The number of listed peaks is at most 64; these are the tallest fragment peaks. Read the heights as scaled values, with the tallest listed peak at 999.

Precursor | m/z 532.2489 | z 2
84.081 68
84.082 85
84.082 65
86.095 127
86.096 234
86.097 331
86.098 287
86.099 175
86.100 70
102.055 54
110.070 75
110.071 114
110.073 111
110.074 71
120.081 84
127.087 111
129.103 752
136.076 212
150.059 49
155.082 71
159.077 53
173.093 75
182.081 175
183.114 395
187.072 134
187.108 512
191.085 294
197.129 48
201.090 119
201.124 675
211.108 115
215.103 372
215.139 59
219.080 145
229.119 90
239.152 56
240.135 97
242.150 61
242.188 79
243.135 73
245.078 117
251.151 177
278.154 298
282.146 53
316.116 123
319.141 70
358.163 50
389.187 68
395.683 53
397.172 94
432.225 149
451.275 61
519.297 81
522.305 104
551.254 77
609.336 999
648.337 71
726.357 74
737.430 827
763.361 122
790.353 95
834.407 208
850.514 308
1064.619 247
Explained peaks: [(182.081, "y1"), (432.225, "y3"), (219.080, "b2"), (155.082, "b2-CH4SO"), (191.085, "a2"), (86.096, "immonium L/I"), (102.055, "immonium E"), (110.071, "immonium H"), (136.076, "immonium Y")]
Top hit: M(ox)ANGEIHIY
Confidence: probable
Lower-ranked matches: none in contention
PTMs: oxidation on M1; Chemical formula: C46H70N12O15S; Precursor error: +2.6 ppm; Matched intensity: 13%; Cleavages seen: 3 of 8; Protein match: WD repeat-containing protein 35 (WDR35, Q9P2L0); Residues: 175-183; Organism: Homo sapiens; Measured neutral mass: 1062.483 Da; Residues whose order the peaks leave open: M1-A2, N3-I6, H7-I8
Likely also present: DVIKSAIRY/2 at m/z 532.81, with b2 215.103, y4 522.305, y5 609.336, y6 737.430, y7 850.514

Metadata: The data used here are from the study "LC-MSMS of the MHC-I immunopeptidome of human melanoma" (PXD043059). This sample is of Homo sapiens origin. Recorded for this sample: extract: MHC class I immunoprecipitated peptides. Digestion protocol: none (no protease). Measured on orbitrap.